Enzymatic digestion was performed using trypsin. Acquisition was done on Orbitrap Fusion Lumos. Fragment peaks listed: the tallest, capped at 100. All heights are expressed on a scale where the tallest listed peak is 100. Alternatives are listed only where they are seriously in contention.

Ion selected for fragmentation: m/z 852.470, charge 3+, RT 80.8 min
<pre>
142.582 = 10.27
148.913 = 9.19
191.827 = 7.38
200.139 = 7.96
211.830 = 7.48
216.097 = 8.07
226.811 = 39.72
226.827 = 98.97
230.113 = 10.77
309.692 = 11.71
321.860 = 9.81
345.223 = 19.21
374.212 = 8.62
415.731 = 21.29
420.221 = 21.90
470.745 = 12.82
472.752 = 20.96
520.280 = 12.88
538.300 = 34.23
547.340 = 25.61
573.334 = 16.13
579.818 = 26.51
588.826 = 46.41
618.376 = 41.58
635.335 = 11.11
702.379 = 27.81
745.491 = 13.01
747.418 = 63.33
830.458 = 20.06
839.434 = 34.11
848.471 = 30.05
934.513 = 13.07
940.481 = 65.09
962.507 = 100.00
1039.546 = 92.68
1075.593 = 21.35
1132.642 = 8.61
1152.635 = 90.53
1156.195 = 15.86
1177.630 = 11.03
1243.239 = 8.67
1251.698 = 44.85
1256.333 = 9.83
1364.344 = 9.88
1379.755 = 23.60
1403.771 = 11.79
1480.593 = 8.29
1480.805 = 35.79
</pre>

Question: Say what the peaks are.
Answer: {"y3": 345.22, "y5": 573.33, "y6": 702.38, "y7": 839.43, "y7++": 420.22, "y8": 940.48, "y8++": 470.75, "y9": 1039.55, "y9++": 520.28, "y10": 1152.64, "y11": 1251.70, "y12": 1379.76, "y13": 1480.81, "b2": 547.34, "b3": 618.38, "b4": 747.42, "b5": 848.47, "b6": 962.51, "b7": 1075.59, "b10": 1403.77, "b5-H2O": 830.46, "a6": 934.51, "int. TN": 216.10, "int. TQ": 230.11}

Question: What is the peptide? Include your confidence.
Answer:
1. (+304.21)-ELAETNITQVIVTHEVEVAR - near certain, 99%